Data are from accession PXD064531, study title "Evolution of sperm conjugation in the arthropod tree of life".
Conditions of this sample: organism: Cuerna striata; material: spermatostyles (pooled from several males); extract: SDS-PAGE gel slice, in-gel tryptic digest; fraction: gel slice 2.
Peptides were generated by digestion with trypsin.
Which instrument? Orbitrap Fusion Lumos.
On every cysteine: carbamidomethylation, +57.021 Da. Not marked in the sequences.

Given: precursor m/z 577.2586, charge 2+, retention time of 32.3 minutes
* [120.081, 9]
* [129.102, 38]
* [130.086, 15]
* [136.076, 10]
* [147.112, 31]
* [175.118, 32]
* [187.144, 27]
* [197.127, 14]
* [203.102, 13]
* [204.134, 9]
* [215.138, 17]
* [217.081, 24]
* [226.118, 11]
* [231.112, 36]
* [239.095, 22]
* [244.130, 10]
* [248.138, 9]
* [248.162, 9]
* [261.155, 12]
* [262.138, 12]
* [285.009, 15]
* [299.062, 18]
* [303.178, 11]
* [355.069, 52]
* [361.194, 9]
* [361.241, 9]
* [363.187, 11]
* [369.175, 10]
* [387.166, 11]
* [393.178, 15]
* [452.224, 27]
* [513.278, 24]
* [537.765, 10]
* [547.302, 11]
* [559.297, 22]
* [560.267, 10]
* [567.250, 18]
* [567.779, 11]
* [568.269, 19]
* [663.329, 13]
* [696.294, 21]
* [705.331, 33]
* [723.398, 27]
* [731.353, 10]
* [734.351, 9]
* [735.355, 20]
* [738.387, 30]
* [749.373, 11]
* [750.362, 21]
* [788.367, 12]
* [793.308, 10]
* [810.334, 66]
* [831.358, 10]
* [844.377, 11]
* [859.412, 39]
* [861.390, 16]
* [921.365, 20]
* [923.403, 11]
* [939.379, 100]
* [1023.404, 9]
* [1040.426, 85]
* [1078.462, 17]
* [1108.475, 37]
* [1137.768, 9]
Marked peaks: 136.076 is immonium Y, 175.118 is y1, 187.144 is a2, 197.127 is b2-H2O, 215.138 is b2, 452.224 is y3, 567.250 is y4, 696.294 is y5, 793.308 is y6-NH3, 810.334 is y6, 921.365 is y7-H2O, 939.379 is y7, 1023.404 is y8-NH3, 1040.426 is y8
Candidates, best first:
- ITENEDNYR (prob. 0.99)
Elemental formula: C47H72N14O20
Precursor error: -1.8 ppm
Cleavages seen: 7 of 8
Protein: Bee-milk protein (g.39202, A0A1B6F554)
Protein positions: 293-301